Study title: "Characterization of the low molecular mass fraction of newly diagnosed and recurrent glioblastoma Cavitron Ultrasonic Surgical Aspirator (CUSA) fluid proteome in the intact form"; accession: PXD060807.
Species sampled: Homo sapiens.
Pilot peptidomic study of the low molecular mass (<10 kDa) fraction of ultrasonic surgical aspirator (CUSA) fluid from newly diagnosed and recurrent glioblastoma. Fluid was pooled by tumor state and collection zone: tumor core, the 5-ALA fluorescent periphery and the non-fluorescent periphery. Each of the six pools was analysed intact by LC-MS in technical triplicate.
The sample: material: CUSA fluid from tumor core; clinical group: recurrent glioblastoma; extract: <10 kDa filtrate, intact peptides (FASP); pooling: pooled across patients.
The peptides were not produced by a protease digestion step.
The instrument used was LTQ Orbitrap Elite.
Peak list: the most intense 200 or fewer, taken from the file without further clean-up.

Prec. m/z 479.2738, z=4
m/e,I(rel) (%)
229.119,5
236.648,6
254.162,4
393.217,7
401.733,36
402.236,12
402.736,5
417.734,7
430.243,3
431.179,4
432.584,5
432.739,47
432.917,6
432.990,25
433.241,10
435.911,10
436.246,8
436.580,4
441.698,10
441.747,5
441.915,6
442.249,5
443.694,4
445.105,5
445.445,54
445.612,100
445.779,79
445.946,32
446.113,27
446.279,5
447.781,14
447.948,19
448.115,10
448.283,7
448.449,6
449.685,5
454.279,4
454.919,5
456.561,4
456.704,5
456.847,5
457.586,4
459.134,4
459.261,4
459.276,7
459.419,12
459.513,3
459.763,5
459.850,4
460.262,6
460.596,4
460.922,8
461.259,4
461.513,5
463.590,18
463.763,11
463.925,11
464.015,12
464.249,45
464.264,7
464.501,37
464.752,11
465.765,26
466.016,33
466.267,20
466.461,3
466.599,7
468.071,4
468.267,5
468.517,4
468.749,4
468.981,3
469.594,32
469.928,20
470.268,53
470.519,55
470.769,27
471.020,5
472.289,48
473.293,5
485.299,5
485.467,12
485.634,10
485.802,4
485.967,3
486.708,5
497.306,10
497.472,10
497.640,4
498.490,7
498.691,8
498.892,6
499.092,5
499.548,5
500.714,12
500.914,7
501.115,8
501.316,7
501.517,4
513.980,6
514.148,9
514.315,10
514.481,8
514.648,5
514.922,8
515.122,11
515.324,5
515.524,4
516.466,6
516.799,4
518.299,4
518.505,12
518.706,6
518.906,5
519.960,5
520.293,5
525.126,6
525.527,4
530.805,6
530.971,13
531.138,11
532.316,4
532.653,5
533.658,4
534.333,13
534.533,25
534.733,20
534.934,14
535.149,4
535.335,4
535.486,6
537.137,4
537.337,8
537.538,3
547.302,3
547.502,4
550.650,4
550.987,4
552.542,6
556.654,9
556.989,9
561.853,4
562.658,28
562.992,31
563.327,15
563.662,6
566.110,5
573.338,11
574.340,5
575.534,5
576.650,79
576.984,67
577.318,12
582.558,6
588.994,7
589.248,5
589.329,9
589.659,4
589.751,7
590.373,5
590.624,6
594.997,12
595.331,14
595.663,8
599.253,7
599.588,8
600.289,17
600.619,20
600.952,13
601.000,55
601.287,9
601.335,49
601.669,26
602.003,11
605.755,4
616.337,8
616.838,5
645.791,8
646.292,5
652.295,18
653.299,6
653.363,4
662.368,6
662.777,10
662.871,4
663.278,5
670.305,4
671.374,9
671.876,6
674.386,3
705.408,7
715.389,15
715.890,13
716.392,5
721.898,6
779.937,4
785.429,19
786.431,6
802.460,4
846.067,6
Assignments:
ion	m/z
y4	472.289
y4^2	236.648
y5 +T	573.338
y6 +T	674.386
y12^2	616.337
y14^2 +PT	715.389
y15^3 +K	519.960
y16^3 +K	562.658
y17^3 +D	601.000
b2 +ID	229.119
b13^2	671.374
b14^2 +T	721.898
y4-H2O	454.279
y9-H2O^2	464.249
b13-H2O^2	662.368
y9-H2O^2+i	464.752
y4+i	473.293
y15^3+i	520.293
y16^3+i	562.992
y16^3+2i	563.327
y16^3+3i	563.662
y5+i	574.340
y17^3+i	601.335
y17^3+2i	601.669
y17^3+3i	602.003
y12^2+i	616.838
b13-H2O^2+i	662.871
b13^2+i	671.876
y14^2+i	715.890
y14^2+2i	716.392
Proposed sequence: IDKKPTSAKPSSTTPRLS, 0.90
Chemical formula: C82H144N24O28; Calculated mass: 1913.0582 Da; Share of listed intensity explained: 19%; Source protein: Microtubule-associated protein 4 (MAP4, P27816); Neutral mass: 1913.066 Da